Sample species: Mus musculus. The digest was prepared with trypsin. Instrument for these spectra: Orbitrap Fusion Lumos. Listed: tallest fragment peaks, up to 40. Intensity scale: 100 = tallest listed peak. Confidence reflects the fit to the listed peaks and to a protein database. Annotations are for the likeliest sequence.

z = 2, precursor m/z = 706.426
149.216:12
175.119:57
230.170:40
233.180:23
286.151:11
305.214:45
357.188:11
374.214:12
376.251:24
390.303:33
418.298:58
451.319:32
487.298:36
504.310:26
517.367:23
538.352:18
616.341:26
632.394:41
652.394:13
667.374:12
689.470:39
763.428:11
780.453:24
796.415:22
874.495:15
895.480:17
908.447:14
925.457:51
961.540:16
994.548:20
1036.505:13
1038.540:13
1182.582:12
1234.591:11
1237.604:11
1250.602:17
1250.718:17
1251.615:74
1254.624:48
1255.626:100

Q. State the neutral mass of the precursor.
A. A neutral mass of 1410.837 Da follows from (m/z − 1.00728) × 2.

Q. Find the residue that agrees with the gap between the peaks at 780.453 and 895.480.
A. The gap comes to 115.027. The residue that fits is aspartate (D), residue mass 115.027.

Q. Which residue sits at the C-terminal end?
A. Lysine, K.

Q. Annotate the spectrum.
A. 305.214 whole tag, 390.303 a1, 418.298 b1, 451.319 y1, 517.367 b2, 538.352 y2, 632.394 b3, 652.394 y3, 763.428 y4-NH3, 780.453 y4, 874.495 b5, 895.480 y5, 994.548 y6

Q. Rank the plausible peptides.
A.
#1 (tmtpro)-IVDQNSK(tmtpro) | very high, 99%